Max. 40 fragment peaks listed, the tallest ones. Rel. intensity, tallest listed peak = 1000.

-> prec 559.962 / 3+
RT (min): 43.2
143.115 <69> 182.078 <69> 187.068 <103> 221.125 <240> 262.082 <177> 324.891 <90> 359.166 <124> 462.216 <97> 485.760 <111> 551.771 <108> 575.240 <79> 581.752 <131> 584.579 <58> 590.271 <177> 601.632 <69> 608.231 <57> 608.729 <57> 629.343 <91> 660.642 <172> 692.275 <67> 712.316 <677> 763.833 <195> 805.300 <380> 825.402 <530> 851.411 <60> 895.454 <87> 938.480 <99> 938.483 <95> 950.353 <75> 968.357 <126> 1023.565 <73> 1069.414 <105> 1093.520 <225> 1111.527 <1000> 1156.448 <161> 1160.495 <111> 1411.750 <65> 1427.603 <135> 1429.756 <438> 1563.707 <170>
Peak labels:
m/z 1023.565: y13+
m/z 629.343: y15++ +PH
m/z 1429.756: y17+ +AT
m/z 1411.750: y17-H2O+
m/z 221.125: a2+
Shortlist:
* TFATPHGGGGPGAGPVAVK [60%]

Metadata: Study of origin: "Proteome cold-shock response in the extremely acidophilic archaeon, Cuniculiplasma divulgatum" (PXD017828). The sample was taken from Cuniculiplasma divulgatum. Sample conditions: strain: S5 (JCM 30642T); material: cells; medium: modified DSMZ medium 88. Enzyme used for proteolysis: trypsin.